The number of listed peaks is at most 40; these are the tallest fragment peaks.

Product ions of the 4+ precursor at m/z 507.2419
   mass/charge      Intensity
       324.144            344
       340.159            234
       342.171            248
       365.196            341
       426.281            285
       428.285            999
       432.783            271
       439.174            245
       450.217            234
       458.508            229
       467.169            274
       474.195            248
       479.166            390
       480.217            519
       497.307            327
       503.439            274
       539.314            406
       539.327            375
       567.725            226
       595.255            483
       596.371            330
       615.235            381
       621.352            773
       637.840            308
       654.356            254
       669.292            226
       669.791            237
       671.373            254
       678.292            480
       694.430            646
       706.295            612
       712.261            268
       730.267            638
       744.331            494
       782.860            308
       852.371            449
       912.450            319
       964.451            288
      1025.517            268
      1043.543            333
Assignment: WWHDVQMKDEDQPIAK
Match probability: 0.90
Mods: none
Theoretical neutral mass: 2024.9414 Da
Precursor mass error: -1.5 ppm
Share of listed intensity explained: 30%
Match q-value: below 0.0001
From protein: Alpha2 macroglobulin domain-containing extracellular protein (CCNA_03686, A0A0H3CDR9)
Protein positions: 1373-1388
Protein's organism: Caulobacter vibrioides
Measured neutral mass: 2024.938 Da
Residues whose order the peaks leave open: W1-Q6, K8-E10, D11-Q12, P13-K16
Labelled peaks:
mz,ion
428.285,y4
480.217,int. HDVQ
539.314,y5-NH3
654.356,y6-NH3
669.292,b10-H2O++
669.791,b10-NH3++
671.373,y6
678.292,b10++
852.371,b6
1025.517,y9-H2O
1043.543,y9

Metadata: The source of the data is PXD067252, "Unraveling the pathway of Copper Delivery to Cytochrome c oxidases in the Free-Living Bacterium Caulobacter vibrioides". The specimen is from Caulobacter vibrioides NA1000. Sample details: strain: NA1000; material: whole cells. Cleaved with trypsin. Analysis was carried out on timsTOF Pro.